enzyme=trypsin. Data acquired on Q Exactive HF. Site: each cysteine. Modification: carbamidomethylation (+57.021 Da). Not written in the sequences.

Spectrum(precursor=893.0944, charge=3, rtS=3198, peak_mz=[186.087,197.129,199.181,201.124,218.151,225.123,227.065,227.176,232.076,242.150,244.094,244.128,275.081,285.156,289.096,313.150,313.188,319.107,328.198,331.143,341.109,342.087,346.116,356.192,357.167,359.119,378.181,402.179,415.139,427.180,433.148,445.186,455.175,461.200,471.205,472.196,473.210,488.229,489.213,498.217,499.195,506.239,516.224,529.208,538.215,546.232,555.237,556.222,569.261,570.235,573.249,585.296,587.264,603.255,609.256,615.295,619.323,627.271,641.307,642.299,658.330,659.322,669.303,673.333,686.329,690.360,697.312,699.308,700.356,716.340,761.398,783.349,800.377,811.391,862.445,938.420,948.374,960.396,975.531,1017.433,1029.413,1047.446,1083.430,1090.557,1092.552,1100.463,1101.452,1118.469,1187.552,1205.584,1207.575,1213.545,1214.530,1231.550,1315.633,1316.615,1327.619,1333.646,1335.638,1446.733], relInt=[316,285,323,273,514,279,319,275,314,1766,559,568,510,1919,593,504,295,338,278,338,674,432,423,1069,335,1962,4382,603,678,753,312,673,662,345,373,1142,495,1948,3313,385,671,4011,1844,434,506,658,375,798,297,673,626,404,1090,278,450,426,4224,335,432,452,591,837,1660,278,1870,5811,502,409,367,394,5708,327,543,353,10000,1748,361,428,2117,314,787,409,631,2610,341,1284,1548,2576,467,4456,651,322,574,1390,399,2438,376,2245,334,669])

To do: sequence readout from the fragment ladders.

The neutral mass is 2676.261 Da for the 3+ precursor at m/z 893.0944.

y series read C-terminus first; origin at water plus a proton (19.018):
y2 218.151: +199.133 = possibly A + K
y3 378.181: +160.030 = C(+57.02)
y4 506.239: +128.058 = Q
y5 619.323: +113.084 = L/I
y6 690.360: +71.037 = A
y7 761.398: +71.038 = A
y8 862.445: +101.047 = T
y9 975.531: +113.086 = L/I
y10 1090.557: +115.026 = D
y11 1205.584: +115.027 = D
y12 1333.646: +128.062 = Q
y13 1446.733: +113.087 = L/I
MH+ - last y ion: 1230.54 = a stretch of undetermined residues

The b series is read from the N-terminus and starts from a proton (1.007):
b ion 285.156: +284.149 = possibly Q + R
b ion 356.192: +71.036 = A
b ion 516.224: +160.032 = C(+57.02)
b ion 573.249: +57.025 = G
b ion 686.329: +113.080 = L/I
b ion 800.377: +114.048 = N
b ion 960.396: +160.019 = C(+57.02)
b ion 1047.446: +87.050 = S
b ion 1118.469: +71.023 = A
b ion 1231.550: +113.081 = L/I

The steps fix {284.149}ACGLNCSALLQDDLTAALQC{199.133}, where a mass stands for residues that they leave open. L stands for leucine or isoleucine, which have the same mass.

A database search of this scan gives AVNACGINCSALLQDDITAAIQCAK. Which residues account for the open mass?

Gap 284.149 -> AVN (284.148)
Gap 199.133 -> AK (199.132)
The whole peptide comes to 2676.267 Da, against 2676.261 measured.

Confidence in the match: 0.99
Peak assignments:
y8: 862.445
y6: 690.360
y7: 761.398
y11: 1205.584
y3: 378.181
y5: 619.323
y4: 506.239
y4-17: 489.213
y10: 1090.557
b11: 1118.469
y12-17: 1316.615
y12: 1333.646
y9: 975.531
internal QDD: 359.119
y4-18: 488.229
b3: 285.156
b7: 686.329
b5: 516.224
internal LQ: 242.150
b7-17: 669.303
b11-17: 1101.452
b12: 1231.550
b11-18: 1100.463
b4: 356.192
b6-17: 556.222
internal VNAC: 445.186
b5-17: 499.195
y13: 1446.733
b6: 573.249
internal IQC: 402.179
internal QC: 289.096
a7: 658.330
b12-17: 1214.530
internal TAA: 244.128
internal QD: 244.094
b8: 800.377
y2: 218.151
internal NC: 275.081
b9: 960.396
internal NAC: 346.116
b10: 1047.446
y12-18: 1315.633
b5-18: 498.217
b13-17: 1327.619
b6-18: 555.237
internal CSA: 319.107
internal CGI: 331.143
b8-17: 783.349
internal LL-28: 199.181
b12-18: 1213.545
internal NA: 186.087
internal AC: 232.076
internal NCSA: 433.148
internal AIQ: 313.188
a4: 328.198
y6-17: 673.333
internal LL: 227.176
y2-17: 201.124